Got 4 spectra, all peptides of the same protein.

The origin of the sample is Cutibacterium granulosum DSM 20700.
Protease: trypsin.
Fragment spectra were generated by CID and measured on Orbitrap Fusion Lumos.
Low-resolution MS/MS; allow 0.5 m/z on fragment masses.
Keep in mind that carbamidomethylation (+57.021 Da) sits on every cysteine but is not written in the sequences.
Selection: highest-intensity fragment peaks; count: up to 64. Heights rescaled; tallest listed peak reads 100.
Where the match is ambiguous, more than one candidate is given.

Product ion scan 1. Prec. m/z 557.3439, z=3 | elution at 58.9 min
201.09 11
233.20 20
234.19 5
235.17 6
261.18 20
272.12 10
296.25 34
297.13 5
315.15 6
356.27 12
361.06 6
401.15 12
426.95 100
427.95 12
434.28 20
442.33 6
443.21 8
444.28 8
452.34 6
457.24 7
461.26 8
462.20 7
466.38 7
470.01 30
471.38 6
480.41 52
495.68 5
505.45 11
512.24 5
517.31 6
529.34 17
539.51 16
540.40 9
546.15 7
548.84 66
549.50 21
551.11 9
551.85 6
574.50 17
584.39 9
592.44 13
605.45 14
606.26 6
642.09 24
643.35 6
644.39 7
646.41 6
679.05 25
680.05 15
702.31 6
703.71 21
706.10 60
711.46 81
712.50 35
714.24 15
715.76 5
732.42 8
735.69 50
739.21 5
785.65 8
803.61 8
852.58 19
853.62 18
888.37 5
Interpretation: VTIFLSAARPGIVIGR [0.99]
Marked peaks:
201.09 → b2
296.25 → b3-H2O
356.27 → y7²⁺
434.28 → y8²⁺
443.21 → b4-H2O
444.28 → y4
461.26 → b4
470.01 → y9²⁺
480.41 → b9²⁺
505.45 → y10²⁺
548.84 → y11²⁺
574.50 → b5
643.35 → b6-H2O
679.05 → y13²⁺
711.46 → y7
712.50 → y7 13C
732.42 → b7
735.69 → y14²⁺
803.61 → b8

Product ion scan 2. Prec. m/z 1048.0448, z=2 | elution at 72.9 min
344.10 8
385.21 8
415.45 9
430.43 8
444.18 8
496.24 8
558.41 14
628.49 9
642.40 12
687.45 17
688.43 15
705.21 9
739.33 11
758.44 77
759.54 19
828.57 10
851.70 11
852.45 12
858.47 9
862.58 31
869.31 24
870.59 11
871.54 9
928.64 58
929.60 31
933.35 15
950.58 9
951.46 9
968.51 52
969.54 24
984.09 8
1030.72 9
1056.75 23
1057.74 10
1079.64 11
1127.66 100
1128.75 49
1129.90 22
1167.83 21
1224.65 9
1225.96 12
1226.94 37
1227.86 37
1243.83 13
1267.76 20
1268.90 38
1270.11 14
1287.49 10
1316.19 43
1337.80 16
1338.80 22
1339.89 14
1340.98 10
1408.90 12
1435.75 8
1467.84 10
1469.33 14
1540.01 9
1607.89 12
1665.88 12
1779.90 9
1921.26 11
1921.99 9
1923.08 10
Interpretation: NPETDAQLVAQGIAEQLAAR [0.99]
Marked peaks:
430.43 → y4
558.41 → y5
628.49 → b6
687.45 → y6
739.33 → b7-NH3
758.44 → y7
759.54 → y7 13C
852.45 → b8-NH3
869.31 → b8 or y17-H2O²⁺
928.64 → y9
929.60 → y9 13C
950.58 → b9-H2O
951.46 → b9-NH3
968.51 → b9
969.54 → b9 13C
1056.75 → y10
1057.74 → y10 13C
1127.66 → y11
1128.75 → y11 13C
1167.83 → b11
1224.65 → b12
1226.94 → y12
1337.80 → b13
1408.90 → b14
1467.84 → y14
1665.88 → b16
1921.26 → b19

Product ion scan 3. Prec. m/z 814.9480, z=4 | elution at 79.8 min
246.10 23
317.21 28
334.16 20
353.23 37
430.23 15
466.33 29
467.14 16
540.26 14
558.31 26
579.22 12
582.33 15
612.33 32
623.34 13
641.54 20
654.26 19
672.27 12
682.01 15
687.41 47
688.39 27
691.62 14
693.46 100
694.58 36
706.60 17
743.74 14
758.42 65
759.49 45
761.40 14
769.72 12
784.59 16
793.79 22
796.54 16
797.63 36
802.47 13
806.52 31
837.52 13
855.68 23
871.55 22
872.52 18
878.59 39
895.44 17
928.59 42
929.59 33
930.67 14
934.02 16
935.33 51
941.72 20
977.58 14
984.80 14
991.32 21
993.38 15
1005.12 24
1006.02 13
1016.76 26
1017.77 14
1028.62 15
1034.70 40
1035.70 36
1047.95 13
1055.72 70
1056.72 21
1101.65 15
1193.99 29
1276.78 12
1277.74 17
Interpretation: [-17.0265]-QIQLNILEVKNPETDAQLVAQGIAEQLAAR [0.99]
Marked peaks:
246.10 → y2
317.21 → y3
353.23 → b3
430.23 → y4
466.33 → b4
558.31 → y5
687.41 → y6
688.39 → y6 13C
693.46 → b6
694.58 → b6 13C
758.42 → y7
802.47 → b14²⁺
806.52 → b7
855.68 → y24³⁺
871.55 → y8
895.44 → b16²⁺
928.59 → y9
991.32 → y19²⁺
1034.70 → b9
1047.95 → y20²⁺
1193.99 → b22²⁺
1276.78 → b11

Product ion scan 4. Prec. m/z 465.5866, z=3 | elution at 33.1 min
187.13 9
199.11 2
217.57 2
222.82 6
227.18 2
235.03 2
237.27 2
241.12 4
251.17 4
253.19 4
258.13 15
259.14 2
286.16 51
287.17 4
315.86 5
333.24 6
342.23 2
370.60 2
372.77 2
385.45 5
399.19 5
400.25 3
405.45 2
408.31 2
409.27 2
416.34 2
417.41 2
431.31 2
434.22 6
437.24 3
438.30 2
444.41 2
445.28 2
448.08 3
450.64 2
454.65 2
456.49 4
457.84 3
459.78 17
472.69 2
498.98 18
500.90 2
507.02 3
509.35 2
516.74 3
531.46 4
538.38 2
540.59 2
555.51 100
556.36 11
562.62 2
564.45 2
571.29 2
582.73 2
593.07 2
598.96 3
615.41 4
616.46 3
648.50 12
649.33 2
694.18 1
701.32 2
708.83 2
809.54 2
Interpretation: VWIYKGDVTGTR [0.99]
Marked peaks:
258.13 → a2 or y2-H2O
286.16 → b2
333.24 → y3
399.19 → b3
434.22 → y4
459.78 → prec-H2O³⁺
498.98 → y9²⁺
555.51 → y10²⁺
648.50 → y11²⁺

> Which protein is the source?
Small ribosomal subunit protein uS3 (rpsC, U1F7X7).

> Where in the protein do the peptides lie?
VTIFLSAARPGIVIGR (63-78), QIQLNILEVKNPETDAQLVAQGIAEQLAAR (97-126), NPETDAQLVAQGIAEQLAAR (107-126), VWIYKGDVTGTR (199-210).

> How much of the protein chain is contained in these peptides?
Of 272 residues, they cover 58 (21%).